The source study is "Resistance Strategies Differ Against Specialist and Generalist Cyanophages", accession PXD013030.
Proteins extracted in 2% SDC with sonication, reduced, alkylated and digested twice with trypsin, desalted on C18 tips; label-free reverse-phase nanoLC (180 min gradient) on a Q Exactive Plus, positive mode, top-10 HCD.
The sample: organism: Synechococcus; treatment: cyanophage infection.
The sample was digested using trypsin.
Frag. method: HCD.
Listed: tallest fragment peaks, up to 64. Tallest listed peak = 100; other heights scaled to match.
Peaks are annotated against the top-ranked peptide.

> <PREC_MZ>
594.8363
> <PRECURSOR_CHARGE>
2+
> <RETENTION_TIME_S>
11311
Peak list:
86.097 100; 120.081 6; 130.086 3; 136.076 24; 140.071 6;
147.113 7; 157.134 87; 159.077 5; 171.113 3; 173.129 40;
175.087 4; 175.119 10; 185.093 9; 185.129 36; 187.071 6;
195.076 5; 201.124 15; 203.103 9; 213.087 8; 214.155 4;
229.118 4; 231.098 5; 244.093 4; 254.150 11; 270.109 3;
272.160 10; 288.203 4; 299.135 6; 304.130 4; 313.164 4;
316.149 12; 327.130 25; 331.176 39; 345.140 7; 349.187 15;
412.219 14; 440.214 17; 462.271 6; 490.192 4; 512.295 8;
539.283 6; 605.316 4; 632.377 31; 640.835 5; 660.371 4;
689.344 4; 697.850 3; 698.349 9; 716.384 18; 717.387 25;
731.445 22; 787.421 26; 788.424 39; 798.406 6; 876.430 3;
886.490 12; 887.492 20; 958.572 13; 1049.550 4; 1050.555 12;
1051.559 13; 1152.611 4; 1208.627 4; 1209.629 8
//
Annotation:
| m/z | ion |
|---|---|
| 147.113 | y1 |
| 349.187 | y2 |
| 462.271 | y3 |
| 632.377 | y5 |
| 731.445 | y6 |
| 958.572 | y9 |
| 231.098 | b2 |
| 345.140 | b4 |
| 130.086 | y1-NH3 |
| 331.176 | y2-H2O |
| 213.087 | b2-H2O |
| 270.109 | b3-H2O |
| 327.130 | b4-H2O |
| 440.214 | b5-H2O |
| 539.283 | b6-H2O |
| 203.103 | a2 |
| 86.097 | L/I immonium |
Peptide: ETGGLVGLIW[+15.9949]K, 90%
Modifications: oxidation on W10; Elemental formula: C55H89N13O16; Calculated monoisotopic mass: 1187.6550 Da; Precursor error: +2.5 ppm; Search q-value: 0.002; Order not fixed by the main ion series: E1-T2, G7-L8